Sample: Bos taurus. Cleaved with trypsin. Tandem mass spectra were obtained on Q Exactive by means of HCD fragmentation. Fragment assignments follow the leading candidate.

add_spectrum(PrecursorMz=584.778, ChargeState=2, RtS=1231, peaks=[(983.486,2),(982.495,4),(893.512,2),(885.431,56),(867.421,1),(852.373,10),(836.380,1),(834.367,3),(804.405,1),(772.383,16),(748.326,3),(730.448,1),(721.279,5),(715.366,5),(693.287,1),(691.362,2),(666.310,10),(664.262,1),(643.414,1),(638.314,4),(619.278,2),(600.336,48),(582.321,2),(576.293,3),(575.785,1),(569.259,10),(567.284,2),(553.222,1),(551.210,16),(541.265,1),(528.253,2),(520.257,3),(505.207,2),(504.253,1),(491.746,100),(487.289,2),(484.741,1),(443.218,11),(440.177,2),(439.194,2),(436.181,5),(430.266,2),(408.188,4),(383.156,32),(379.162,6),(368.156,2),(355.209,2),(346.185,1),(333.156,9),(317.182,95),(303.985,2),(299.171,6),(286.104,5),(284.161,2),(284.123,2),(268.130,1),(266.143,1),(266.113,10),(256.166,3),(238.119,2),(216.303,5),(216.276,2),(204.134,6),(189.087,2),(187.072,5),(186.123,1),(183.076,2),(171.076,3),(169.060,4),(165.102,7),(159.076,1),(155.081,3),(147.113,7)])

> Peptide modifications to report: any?
Yes, modified as follows: oxidation on P4, oxidation on P7 and oxidation on P10.

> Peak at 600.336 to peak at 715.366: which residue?
That is a gap of 115.030, so it matches aspartate (D) (residue mass 115.027).

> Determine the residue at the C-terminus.
That is lysine (K).

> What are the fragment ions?
y1 at 147.11, y2 at 204.13, y3 at 317.18, y4 at 430.27, y5 at 487.29, y6 at 600.34, y7 at 715.37, y8 at 772.38, y9 at 885.43, y9++ at 443.22, y10++ at 491.75, y11++ at 520.26, b2 at 187.07, b3 at 284.12, b9 at 852.37, y2-H2O at 186.12, y3-H2O at 299.17, y9-H2O at 867.42, b2-H2O at 169.06, b3-H2O at 266.11, b4-H2O at 379.16, b5-H2O at 436.18, b6-H2O at 551.21, b7-H2O at 664.26, b8-H2O at 721.28, b9-H2O at 834.37, a2 at 159.08, int GP at 155.08, int P[Oxidation]G at 171.08, int GPP[Oxidation] at 268.13, int P[Oxidation]GL at 284.16, int P[Oxidation]GD at 286.10, int PP[Oxidation]GD at 383.16, int PP[Oxidation]GDP[Oxidation]G at 553.22, int P[Oxidation]GDP[Oxidation]GL at 569.26

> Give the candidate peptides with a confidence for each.
EGPP[Oxidation]GDP[Oxidation]GLP[Oxidation]GK (prob. 0.90)

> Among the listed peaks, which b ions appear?
b2, b3 and b9.